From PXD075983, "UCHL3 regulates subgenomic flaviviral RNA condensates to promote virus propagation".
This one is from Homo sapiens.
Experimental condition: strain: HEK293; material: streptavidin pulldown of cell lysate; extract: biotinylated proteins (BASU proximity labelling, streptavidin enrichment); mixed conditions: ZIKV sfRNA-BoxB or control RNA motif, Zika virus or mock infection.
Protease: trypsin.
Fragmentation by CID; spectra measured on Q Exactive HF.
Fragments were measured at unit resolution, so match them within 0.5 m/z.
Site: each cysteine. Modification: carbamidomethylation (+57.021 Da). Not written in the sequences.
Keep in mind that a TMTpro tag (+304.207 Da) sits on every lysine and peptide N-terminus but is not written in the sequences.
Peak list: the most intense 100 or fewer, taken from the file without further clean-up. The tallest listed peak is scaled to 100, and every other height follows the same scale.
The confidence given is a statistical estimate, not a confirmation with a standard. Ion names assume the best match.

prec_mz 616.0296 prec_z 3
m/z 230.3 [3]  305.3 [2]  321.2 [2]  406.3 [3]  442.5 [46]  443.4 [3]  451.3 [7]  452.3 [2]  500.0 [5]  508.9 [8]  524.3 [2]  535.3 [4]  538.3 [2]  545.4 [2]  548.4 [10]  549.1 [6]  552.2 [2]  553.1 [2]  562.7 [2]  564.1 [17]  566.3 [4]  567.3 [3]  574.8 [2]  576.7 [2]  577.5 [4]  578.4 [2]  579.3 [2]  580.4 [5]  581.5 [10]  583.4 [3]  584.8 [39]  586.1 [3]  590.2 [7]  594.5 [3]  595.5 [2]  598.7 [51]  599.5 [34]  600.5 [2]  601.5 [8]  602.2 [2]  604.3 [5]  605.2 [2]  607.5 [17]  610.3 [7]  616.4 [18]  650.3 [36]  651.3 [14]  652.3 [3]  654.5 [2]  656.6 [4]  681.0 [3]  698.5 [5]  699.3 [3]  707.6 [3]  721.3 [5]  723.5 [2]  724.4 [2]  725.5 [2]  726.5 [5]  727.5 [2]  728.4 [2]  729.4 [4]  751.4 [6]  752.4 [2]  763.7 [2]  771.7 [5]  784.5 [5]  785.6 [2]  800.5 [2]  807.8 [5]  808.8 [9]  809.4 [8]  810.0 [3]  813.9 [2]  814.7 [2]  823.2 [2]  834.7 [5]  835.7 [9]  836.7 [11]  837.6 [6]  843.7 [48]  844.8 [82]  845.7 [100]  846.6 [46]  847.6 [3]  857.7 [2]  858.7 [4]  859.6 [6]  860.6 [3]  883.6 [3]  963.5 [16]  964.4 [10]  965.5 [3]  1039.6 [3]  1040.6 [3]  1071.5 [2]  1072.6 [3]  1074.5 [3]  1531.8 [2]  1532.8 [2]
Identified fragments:
406.3 → b1
442.5 → y2 2+
451.3 → y1
452.3 → y1 13C
535.3 → b2
548.4 → y4 2+
598.7 → y5 2+
650.3 → b3
651.3 → b3 13C
656.6 → y6 2+
698.5 → b7 2+
751.4 → b4
752.4 → b4 13C
883.6 → y2
963.5 → b6
964.4 → b6 13C
Call: TEDTPDKK [very high, 99%]
PTMs: only the fixed ones | Theoretical neutral mass: 1845.0665 Da | Source protein: Nuclear pore complex protein Nup50 (NUP50, Q9UKX7) | Residues: 243-250 | Species: Homo sapiens